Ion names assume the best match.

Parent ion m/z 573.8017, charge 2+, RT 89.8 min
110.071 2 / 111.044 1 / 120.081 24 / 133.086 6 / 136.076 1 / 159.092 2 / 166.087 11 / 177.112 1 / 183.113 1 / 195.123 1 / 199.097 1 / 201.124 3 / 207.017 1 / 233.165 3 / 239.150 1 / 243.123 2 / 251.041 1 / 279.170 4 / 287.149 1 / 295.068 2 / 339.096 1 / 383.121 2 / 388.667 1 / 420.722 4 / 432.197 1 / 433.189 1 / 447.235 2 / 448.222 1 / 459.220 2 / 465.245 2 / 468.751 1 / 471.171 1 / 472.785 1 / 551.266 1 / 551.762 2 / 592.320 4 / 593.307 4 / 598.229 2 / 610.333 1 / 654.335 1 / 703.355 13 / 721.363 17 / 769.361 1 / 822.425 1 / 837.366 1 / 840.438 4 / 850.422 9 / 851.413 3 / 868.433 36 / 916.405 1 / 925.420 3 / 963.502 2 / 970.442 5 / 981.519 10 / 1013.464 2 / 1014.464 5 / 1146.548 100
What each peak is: y1+ +F 166.087 | y2+ +L 279.170 | b4+ 465.245 | b5+ +Q 593.307 | b6+ +Q 721.363 | b7+ +F 868.433 | b8+ +L 981.519 | b4-H2O+ 447.235 | b6-H2O+ 703.355 | b7-H2O+ 850.422 | b7-NH3+ 851.413 | b8-H2O+ 963.502 | a2+ 201.124 | a7+ 840.438 | imm H 110.071 | imm F 120.081
Best hit: EVVHQQFLF [99%]
Explained intensity: 45% | Cleavages seen: 5 of 8 | From protein: Metastasis-associated in colon cancer protein 1 (MACC1, Q6ZN28) | Location: 464-472 | Neutral mass: 1145.589 Da | Order not fixed by the main ion series: E1-H4

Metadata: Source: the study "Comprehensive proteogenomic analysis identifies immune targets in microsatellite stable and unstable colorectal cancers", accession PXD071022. The origin of the sample is Homo sapiens. The sample: material: primary tumor tissue (colon); clinical group: colorectal adenocarcinoma; extract: HLA class I peptides (W6/32 immunoprecipitation). No protease digestion was performed before the peptides were measured. Acquired on Orbitrap Ascend.